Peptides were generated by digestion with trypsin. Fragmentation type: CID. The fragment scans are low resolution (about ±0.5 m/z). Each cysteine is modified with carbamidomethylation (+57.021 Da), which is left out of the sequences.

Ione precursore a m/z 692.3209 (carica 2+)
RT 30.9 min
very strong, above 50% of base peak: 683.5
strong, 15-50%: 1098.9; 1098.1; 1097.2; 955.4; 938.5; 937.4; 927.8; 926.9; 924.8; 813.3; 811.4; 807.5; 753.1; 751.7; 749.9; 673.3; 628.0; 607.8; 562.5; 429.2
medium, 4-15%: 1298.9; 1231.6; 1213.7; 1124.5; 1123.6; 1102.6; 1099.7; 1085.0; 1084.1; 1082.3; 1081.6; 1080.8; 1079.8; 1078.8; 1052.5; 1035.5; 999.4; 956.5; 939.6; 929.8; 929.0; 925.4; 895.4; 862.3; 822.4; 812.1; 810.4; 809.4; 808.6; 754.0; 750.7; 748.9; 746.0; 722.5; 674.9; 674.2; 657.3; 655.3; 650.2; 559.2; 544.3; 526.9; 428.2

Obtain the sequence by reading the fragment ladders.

The precursor has m/z 692.3209 and charge 2+, which gives a neutral mass of 1382.627 Da.

From a start of water plus a proton (19.018), the y ions read from the C-terminal end:
y(n) 429.2: +410.2 = an unassigned stretch
y(n) 544.3: +115.1 = D
y(n) 673.3: +129.0 = E
y(n) 807.5: +134.2 = an unassigned stretch
y(n) 938.5: +131.0 = M
y(n) 1052.5: +114.0 = N
y(n) 1123.6: +71.1 = A
How far from the last y ion to MH+? 260.0 = possibly E + M, or F + L/I, or L/I + M(+15.99), or P + Y (order not shown)

b series, read from the N-terminus, starting from a proton (1.007):
b(n) 955.4: +954.4 = an unassigned stretch
b(n) 1102.6: +147.2 = F
b(n) 1231.6: +129.0 = E
Subtracting water and the last b ion from MH+: 134.0 = an unassigned stretch

Putting the steps together: <gap 260.0>ANM<gap 134.2>EDFE<gap 134.0>. This is not a full sequence.

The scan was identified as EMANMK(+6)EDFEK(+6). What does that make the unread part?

Gap 260.0 -> EM (260.083)
Gap 134.2 -> K(+6) (134.115)
Gap 134.0 -> K(+6) (134.115)
Whole peptide: calculated 1382.625 Da, measured 1382.627.

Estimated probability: 99%
Peak annotations: 683.5 -> precursor-H2O++; 562.5 -> y9++; 429.2 -> y3; 628.0 -> y10++; 807.5 -> y6; 938.5 -> y7; 955.4 -> b8; 937.4 -> b8-H2O; 673.3 -> y5; 1231.6 -> b10; 544.3 -> y4; 1052.5 -> y8; 1123.6 -> y9; 526.9 -> y8++; 822.4 -> b7-H2O; 559.2 -> b5-H2O; 655.3 -> y5-H2O; 939.6 -> y7 isotope; 808.6 -> y6 isotope; 1102.6 -> b9; 428.2 -> b4-H2O; 1035.5 -> y8-NH3; 1124.5 -> y9 isotope; 956.5 -> b8 isotope